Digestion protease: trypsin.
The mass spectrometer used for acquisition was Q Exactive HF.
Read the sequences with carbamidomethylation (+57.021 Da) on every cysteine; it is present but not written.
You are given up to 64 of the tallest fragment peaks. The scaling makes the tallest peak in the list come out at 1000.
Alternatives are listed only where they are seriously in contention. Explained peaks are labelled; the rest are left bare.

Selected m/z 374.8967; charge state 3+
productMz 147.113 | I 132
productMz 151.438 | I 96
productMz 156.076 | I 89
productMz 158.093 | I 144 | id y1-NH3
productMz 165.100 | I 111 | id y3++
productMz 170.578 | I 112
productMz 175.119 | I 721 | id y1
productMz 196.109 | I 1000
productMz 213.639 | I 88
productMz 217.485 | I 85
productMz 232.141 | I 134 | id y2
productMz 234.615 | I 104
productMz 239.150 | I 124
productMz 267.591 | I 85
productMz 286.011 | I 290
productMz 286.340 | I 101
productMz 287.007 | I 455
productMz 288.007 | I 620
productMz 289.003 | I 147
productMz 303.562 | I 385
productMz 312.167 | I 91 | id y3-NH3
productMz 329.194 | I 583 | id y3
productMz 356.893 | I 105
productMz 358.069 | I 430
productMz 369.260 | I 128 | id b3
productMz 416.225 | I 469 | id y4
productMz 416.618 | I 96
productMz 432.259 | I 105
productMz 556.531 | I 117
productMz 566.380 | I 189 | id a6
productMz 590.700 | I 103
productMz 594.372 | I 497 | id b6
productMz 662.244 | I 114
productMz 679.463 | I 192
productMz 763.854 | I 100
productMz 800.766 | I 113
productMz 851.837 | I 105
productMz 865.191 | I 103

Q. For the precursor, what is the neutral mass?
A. 1121.668 Da. Working: subtract the proton mass 1.00728 from the m/z, then multiply by 3.

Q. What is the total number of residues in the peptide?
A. The peptide is 11 residues long.

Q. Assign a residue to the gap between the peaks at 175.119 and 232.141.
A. Observed difference: 57.022. Matching residue: glycine (G). Residue mass: 57.021.

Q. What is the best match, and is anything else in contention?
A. LVRPAGLSPGR (prob. 0.99)